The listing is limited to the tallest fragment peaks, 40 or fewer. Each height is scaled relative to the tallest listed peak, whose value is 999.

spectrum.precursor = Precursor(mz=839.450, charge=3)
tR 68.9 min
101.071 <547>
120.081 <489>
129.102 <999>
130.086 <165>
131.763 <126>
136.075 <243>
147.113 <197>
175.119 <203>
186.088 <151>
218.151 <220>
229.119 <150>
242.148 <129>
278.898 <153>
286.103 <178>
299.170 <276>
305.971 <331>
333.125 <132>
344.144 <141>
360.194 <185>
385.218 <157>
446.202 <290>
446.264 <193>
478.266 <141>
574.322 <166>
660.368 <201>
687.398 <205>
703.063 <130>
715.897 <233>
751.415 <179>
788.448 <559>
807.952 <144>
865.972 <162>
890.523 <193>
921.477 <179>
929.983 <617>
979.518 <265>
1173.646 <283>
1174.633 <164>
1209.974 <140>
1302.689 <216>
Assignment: LGQM(ox)LVEDIAKEGSQLTLQDLAK, near certain, 99%
Chemical formula: C108H186N28O38S
Calculated monoisotopic mass: 2515.3204 Da
Share of listed intensity explained: 68%
Backbone bonds with an ion: 15 of 22
Protein: Glutathione hydrolase 5 proenzyme (GGT5, P36269)
Protein positions: 240-262
Protein's organism: Homo sapiens
Observed mass: 2515.328 Da
Order not fixed by the main ion series: L1-Q3, E7-D8, G13-L16, D20-L21
Fragment assignments: 101.071: immonium Q | 129.102: y(1)-H2O | 130.086: y(1)-NH3 | 147.113: y(1) | 186.088: internal GQ | 218.151: y(2) | 229.119: internal VE | 242.148: internal QL | 299.170: b(3) | 344.144: internal VED | 360.194: internal M(ox)LV | 446.202: b(4) | 446.264: y(4) | 574.322: y(5) | 687.398: y(6) | 715.897: y(13)++ | 751.415: y(14)++ | 788.448: y(7) | 807.952: y(15)++ | 921.477: y(17)-NH3++ | 929.983: y(17)++ | 979.518: y(18)++ | 1173.646: y(11) | 1302.689: y(12)

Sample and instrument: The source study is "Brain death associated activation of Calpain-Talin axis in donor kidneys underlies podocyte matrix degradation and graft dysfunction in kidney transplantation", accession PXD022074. Species of origin: Homo sapiens. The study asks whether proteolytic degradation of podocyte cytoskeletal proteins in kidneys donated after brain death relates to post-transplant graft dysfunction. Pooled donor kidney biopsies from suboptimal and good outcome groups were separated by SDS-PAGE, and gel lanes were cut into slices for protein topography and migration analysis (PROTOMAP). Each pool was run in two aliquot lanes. Recorded for this sample: run type: fraction series; material: kidney cortex biopsy, pooled; fraction: gel slice 13. Digested with trypsin. Note that the instrument was Q Exactive HF.